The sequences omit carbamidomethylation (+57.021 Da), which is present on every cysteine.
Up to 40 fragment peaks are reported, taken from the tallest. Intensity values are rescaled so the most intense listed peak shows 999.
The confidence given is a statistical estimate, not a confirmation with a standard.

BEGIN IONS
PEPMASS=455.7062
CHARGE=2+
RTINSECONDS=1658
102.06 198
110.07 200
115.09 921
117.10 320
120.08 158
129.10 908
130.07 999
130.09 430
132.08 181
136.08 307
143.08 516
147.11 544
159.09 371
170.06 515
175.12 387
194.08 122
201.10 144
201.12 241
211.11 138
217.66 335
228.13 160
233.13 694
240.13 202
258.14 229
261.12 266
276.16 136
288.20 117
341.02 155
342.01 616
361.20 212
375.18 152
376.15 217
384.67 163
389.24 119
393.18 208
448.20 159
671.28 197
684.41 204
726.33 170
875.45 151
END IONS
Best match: AAPYDW[Dioxidation]R
ID confidence: 50%
Could also be: none of these 50%
Precursor neutral mass: 909.398 Da
Peak identities: 175.12: y1 | 671.28: y4 | 384.67: y5²⁺ | 143.08: b2 | 240.13: b3 | 375.18: y2-H2O | 115.09: a2 | 376.15: int PYD | 136.08: immonium Y | 159.09: immonium W

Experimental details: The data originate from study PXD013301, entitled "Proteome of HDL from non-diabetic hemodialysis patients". The material is from Homo sapiens. Enzyme used for proteolysis: trypsin. Measurements were performed with Q Exactive as the instrument.